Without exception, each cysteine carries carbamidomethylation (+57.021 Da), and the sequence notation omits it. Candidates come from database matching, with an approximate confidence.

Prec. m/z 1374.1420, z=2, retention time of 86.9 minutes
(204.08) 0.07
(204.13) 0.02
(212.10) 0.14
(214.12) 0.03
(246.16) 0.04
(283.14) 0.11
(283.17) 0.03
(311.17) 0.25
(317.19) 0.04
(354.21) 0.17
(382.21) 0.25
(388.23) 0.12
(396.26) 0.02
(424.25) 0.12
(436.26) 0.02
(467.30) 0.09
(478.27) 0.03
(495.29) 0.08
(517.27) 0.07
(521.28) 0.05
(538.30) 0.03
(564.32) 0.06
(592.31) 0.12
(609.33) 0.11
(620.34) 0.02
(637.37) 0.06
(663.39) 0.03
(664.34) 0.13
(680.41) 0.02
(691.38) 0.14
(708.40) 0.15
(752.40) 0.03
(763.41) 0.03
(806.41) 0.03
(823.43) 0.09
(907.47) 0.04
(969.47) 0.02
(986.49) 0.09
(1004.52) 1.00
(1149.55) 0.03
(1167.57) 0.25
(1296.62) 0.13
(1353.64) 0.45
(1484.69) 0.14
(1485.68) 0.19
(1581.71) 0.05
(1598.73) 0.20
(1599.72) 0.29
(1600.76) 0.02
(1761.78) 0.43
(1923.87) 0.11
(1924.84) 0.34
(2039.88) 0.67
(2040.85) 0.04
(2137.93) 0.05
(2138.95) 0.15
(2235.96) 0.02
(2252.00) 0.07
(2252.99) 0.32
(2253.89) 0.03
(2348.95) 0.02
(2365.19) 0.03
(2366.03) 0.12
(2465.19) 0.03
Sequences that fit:
  APNVLNVDYYNMGEYPGSVFEAAAR: 99%
Elemental formula: C123H179N31O39S | Monoisotopic mass: 2746.2697 Da | Precursor mass error: -0.1 ppm | Share of listed intensity explained: 87% | Cleavages seen: 20 of 24 | From protein: PLC-like phosphodiesterase (SMACR_03117, A0A8S8ZY60) | Protein's organism: Sordaria macrospora | Measured neutral mass: 2746.269 Da | Residues whose order the peaks leave open: A1-N3, G17-S18, A24-R25
Ion assignments: 212.10 = int PN, 214.12 = int NV, 246.16 = y2, 283.14 = b3, 311.17 = int PNV, 317.19 = y3, 354.21 = a4, 382.21 = b4, 388.23 = y4, 424.25 = int PNVL, 467.30 = a5, 478.27 = b5-17, 495.29 = b5, 517.27 = y5, 538.30 = int PNVLN, 592.31 = b6-17, 609.33 = b6, 637.37 = int PNVLNV, 664.34 = y6, 680.41 = a7, 691.38 = b7-17, 708.40 = b7, 763.41 = y7, 806.41 = b8-17, 823.43 = b8, 907.47 = y9, 969.47 = b9-17, 986.49 = b9, 1004.52 = y10, 1149.55 = b10, 1167.57 = y11, 1296.62 = y12, 1353.64 = y13, 1484.69 = y14, 1581.71 = y15-17, 1598.73 = y15, 1599.72 = y15 13C, 1761.78 = y16, 1924.84 = y17, 2039.88 = y18, 2138.95 = y19, 2235.96 = y20-17, 2252.99 = y20

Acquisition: Species: Sordaria macrospora. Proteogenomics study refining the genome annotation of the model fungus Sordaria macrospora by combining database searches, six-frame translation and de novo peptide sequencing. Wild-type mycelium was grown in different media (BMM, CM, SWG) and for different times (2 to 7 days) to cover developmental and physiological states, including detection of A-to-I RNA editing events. Digest: trypsin.